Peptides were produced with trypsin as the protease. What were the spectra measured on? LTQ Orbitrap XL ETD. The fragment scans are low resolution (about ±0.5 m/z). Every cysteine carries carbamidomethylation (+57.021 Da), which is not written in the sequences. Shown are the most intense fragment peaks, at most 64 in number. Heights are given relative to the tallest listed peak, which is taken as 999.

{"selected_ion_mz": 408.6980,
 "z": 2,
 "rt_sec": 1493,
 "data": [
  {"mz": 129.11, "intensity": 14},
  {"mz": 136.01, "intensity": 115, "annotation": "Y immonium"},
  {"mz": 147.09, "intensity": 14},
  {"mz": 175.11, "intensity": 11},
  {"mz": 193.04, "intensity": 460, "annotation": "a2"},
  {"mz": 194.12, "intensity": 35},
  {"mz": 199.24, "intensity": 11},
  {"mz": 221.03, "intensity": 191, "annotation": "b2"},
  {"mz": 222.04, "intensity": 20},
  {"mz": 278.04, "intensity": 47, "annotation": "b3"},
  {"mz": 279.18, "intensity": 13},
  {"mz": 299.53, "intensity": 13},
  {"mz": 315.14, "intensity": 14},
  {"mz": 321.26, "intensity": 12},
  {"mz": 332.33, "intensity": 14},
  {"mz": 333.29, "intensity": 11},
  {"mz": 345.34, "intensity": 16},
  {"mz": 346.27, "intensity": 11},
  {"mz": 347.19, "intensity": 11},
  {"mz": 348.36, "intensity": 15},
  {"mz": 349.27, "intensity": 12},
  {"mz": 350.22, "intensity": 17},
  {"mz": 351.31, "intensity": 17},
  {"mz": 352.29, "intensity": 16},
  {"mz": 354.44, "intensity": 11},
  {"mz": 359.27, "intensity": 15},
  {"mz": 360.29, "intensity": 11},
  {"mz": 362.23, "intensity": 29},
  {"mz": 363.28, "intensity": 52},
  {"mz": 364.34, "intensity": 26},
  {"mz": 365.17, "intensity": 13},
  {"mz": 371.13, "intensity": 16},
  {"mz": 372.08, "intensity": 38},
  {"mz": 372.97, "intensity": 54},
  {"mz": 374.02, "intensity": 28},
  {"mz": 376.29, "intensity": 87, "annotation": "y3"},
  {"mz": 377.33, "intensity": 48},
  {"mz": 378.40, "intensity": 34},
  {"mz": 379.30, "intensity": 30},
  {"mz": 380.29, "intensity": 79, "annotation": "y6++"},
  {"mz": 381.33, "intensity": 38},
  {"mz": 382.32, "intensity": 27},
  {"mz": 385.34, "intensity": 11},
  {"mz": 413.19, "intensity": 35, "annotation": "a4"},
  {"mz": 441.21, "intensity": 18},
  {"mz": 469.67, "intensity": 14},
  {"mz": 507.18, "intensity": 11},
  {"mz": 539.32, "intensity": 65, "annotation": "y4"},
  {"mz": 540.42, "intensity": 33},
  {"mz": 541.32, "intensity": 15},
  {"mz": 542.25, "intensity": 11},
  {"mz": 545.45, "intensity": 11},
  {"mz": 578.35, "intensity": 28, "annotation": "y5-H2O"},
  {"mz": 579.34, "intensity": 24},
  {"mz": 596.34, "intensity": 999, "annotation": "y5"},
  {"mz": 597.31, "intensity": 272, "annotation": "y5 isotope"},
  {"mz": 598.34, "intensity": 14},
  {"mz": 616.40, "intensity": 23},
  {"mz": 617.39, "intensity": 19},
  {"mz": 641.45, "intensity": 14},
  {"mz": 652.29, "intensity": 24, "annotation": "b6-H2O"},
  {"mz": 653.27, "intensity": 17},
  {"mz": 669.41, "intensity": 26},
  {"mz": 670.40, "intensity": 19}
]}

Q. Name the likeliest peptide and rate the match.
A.
- GYGYTQK (confidence 99%)

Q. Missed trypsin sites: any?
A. There are none.

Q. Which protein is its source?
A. 3-oxo-5-alpha-steroid 4-dehydrogenase (TCDM_03956, V5BMF2), residues 19 to 25.

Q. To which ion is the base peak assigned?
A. m/z 596.34 = y5; the last 5 residues (GYTQK), charge 1+.

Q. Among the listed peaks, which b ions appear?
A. b2 and b3.